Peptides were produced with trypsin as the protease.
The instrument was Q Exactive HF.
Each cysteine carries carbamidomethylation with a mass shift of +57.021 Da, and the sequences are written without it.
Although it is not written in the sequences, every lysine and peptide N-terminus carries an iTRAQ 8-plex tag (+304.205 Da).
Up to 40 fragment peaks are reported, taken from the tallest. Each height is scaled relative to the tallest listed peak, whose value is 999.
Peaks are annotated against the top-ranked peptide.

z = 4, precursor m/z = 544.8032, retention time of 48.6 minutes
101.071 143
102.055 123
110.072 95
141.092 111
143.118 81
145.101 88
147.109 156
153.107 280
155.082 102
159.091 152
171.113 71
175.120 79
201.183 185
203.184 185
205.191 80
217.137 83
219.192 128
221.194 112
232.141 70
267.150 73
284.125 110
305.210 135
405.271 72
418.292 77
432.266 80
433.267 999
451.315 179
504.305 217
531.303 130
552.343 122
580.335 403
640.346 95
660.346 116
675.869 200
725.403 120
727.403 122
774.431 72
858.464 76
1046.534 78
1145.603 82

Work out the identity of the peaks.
{"y1": 451.315, "y7++": 640.346, "y8++": 675.869, "y9++": 725.403, "b1": 433.267, "b2": 580.335, "b3": 727.403, "a1": 405.271, "a2": 552.343, "VA-CO internal": 143.118, "VA internal": 171.113, "imm. Q": 101.071, "imm. E": 102.055, "imm. W": 159.091, "tag ion": 305.210}

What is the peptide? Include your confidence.
QFFVAVEREEWK
Match confidence: confident
Other possibilities: none close

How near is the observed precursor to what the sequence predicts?
The m/z calculates to 544.8057, so the error is -4.6 ppm.

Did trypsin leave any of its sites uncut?
Count: 1. Location: after R8.